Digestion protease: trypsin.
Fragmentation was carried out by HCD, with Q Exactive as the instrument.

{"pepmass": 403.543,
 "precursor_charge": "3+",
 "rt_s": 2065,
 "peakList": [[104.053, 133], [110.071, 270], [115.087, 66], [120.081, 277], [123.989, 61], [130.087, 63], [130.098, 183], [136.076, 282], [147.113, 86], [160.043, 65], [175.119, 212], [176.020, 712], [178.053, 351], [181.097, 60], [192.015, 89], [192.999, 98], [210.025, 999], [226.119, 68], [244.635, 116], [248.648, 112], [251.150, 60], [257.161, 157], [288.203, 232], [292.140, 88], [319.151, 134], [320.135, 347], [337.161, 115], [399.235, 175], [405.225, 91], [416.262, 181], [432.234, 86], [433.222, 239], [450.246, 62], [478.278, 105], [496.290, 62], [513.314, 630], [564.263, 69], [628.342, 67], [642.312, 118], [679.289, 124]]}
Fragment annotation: M immonium 104.053, H immonium 110.071, y1 175.119, internal-PQ 226.119, y4-NH3++ 248.648, internal-HL 251.150, y4++ 257.161, y2 288.203, b3-H2O 319.151, b3-NH3 320.135, b3 337.161, y3-NH3 399.235, y3 416.262, b4-H2O 432.234, b4-NH3 433.222, b4 450.246, y4-NH3 496.290, y4 513.314, b5-NH3 564.263, y5 628.342, b6-NH3 679.289
Top hit: QAHLMDPQLR (very strong)
Modified residues: none
Matched intensity: 47%
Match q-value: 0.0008
Order not shown by the fragments: Q1-H3